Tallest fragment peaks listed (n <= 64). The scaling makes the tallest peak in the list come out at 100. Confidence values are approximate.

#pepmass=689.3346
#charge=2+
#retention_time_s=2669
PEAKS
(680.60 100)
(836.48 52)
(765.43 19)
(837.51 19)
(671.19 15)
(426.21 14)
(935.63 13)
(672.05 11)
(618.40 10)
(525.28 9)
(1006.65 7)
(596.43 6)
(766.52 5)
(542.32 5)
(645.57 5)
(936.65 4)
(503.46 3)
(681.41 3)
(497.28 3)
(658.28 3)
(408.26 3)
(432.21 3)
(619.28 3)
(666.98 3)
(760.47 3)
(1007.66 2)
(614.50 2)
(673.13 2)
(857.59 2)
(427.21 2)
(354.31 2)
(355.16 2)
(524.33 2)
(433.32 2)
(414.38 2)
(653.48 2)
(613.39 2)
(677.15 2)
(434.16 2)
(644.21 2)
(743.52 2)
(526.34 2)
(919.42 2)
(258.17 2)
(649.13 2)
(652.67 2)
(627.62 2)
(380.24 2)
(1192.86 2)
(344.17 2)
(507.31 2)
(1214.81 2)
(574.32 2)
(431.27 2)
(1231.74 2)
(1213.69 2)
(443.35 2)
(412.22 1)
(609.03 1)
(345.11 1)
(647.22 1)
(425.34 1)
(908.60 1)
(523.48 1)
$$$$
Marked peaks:
b4-18 354.31
b5-17 426.21
b5-17 isotope 427.21
y4 503.46
b6-18 524.33
b6-17 525.28
b6-17 isotope 526.34
b6 542.32
b7-17 596.43
b7 613.39
y5 618.40
y5 isotope 619.28
precursor-18^2 680.60
b8 760.47
y6 765.43
y6 isotope 766.52
y7 836.48
y7 isotope 837.51
b9-18 857.59
y8 935.63
y8 isotope 936.65
y9 1006.65
y9 isotope 1007.66
Best candidate: QGGEAVAFDQIDK
Confidence in the match: 0.99
Next best: none
Modified residues: none
Theoretical neutral mass: 1376.6572 Da
Error: -1.9 ppm
Share of listed intensity explained: 73%
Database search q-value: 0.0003
Observed mass: 1376.655 Da

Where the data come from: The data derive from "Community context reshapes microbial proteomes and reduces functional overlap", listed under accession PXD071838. Seven gut bacterial species were grown in YCFA medium with wheat straw fiber or fructose as single cultures, pairwise cultures and four-member consortia to test how community partners reshape each species' proteome. Cell pellets and culture supernatants were profiled by GeLC-MS/MS or fractionated shotgun proteomics. Protease for the digest: trypsin. Fragmentation | CID. Fragments were measured at unit resolution, so match them within 0.5 m/z.